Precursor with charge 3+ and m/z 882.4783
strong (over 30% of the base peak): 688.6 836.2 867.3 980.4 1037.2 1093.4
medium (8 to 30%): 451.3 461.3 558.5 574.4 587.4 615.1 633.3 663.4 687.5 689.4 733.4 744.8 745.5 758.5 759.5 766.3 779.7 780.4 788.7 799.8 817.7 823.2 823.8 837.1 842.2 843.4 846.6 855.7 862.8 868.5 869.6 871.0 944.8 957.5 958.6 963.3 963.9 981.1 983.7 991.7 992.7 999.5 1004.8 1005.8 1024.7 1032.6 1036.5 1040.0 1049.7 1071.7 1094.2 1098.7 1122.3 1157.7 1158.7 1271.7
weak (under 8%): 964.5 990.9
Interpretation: [TMTpro]-DGADIHSDLFISIAQALLGGTAR
Reliability: confident
Molecular formula: C110[13C]7H190N30[15N]2O37
Theoretical neutral mass: 2644.4145 Da
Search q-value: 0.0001
Protein match: DnaJ homolog subfamily A member 3, mitochondrial (DNAJA3, Q96EY1)
Residues: 342-364
Measured neutral mass: 2644.413 Da
Stretches of unproven order: D1-A3, I5-H6, A14-Q15, G19-R23
Annotation: 867.3 is y(17)++ | 1093.4 is b(18)++ | 836.2 is b(13)-H2O++ | 688.6 is b(10)++ | 980.4 is b(16)++ | 461.3 is y(5)+ | 615.1 is b(9)++ | 957.5 is y(10)+ | 1157.7 is y(12)+ | 944.8 is b(15)++ | 958.6 is y(10)+ iso1 | 758.5 is y(8)+ | 1158.7 is y(12)+ iso1 | 663.4 is b(4)+ | 788.7 is b(12)++ | 558.5 is b(8)++ | 823.8 is y(16)++ | 574.4 is y(6)+ | 1049.7 is y(20)++ | 744.8 is b(11)++ | 687.5 is y(7)+ | 766.3 is y(15)++

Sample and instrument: Organism of origin: Homo sapiens. Conditions of this sample: strain: HEK293T; material: cultured cells; extract: AHA-labelled newly synthesized proteins, streptavidin enrichment. Digest: trypsin. MS2 spectra: CID, acquired on Orbitrap Fusion Lumos. Fragment masses are of low resolution, good to about 0.5 m/z.